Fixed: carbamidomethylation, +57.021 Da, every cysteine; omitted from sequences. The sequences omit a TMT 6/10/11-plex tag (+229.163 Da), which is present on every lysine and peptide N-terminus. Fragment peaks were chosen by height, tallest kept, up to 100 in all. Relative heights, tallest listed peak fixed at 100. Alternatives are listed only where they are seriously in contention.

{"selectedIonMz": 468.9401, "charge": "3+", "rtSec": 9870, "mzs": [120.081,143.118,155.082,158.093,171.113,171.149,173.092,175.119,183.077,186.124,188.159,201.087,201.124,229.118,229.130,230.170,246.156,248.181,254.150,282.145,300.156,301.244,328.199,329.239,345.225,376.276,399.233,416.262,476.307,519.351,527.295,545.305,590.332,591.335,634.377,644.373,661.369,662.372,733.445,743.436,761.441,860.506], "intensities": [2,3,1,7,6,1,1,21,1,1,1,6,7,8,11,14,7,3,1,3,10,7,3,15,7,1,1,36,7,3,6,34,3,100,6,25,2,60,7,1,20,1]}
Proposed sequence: VFDAVVEAVAR
Confidence: confident, 99%
Chemical formula: C61[13C]4H106N15[15N]O18
Intensity explained: 96%
Backbone bonds with an ion: 10 of 10
Protein's organism: Homo sapiens
Peak assignments: immonium F = 120.081 | internal AV-CO = 143.118 | y1-NH3 = 158.093 | internal AV = 171.113 | internal EA-CO = 173.092 | y1 = 175.119 | internal EA-H2O = 183.077 | internal EA = 201.087 | internal VE-CO = 201.124 | internal VE = 229.118 | y2-NH3 = 229.130 | whole tag = 230.170 | y2 = 246.156 | internal VEA-H2O = 282.145 | internal VEA = 300.156 | a1 = 301.244 | y3-NH3 = 328.199 | b1 = 329.239 | y3 = 345.225 | y4-NH3 = 399.233 | y4 = 416.262 | b2 = 476.307 | y5-H2O = 527.295 | y5 = 545.305 | b3 = 591.335 | a4 = 634.377 | y6 = 644.373 | b4 = 662.372 | a5 = 733.445 | y7 = 743.436 | b5 = 761.441 | b6 = 860.506

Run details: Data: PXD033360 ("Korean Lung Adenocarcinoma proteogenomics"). Origin (species): Homo sapiens. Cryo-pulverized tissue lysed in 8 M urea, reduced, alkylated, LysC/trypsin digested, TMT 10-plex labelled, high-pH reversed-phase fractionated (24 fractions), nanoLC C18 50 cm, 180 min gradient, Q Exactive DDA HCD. Recorded for this sample: material: lung tissue; clinical group: never-smoker lung adenocarcinoma without EGFR or ALK alteration; extract: tryptic peptides, high-pH reversed-phase fraction, global proteome; fraction: 6. The proteins had been digested by trypsin. The peptide ions were fragmented by HCD; the mass spectrometer was Q Exactive.